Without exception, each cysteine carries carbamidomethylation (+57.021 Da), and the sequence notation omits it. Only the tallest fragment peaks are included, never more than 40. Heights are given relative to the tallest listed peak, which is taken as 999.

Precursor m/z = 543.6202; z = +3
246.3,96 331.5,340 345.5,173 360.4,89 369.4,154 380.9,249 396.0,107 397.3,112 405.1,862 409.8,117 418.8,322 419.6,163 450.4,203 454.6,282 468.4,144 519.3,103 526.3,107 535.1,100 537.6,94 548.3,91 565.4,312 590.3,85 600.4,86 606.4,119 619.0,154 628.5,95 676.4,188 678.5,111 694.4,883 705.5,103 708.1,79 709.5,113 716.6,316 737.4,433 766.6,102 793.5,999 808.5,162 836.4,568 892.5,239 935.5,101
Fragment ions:
246.3 y2
369.4 b6++
397.3 y7++
409.8 b7-H2O++
418.8 b7++
450.4 y4
468.4 b8++
519.3 b4
548.3 y5-NH3
565.4 y5
590.3 b10++
606.4 b5
619.0 b11++
676.4 y6-H2O
694.4 y6
737.4 b6
793.5 y7
836.4 b7
892.5 y8
935.5 b8
Proposed peptide: SKRFSMVVEDGFVK
Confidence in the match: secure
Other candidates: -
PTMs: none
Formula: C73H117N19O21S
Monoisotopic mass: 1627.8392 Da
Explained intensity: 59%
Protein: Peroxiredoxin-5 (PRDX5, A0A6J0UH51)
Residues: 170-183
Species: Pogona vitticeps
Precursor neutral mass: 1627.839 Da
Residues whose order the peaks leave open: S1-F4, V13-K14

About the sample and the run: The material is from Pogona vitticeps. Digested with trypsin. Which instrument? Orbitrap Fusion Lumos. Expect fragment mass errors of up to 0.5 m/z.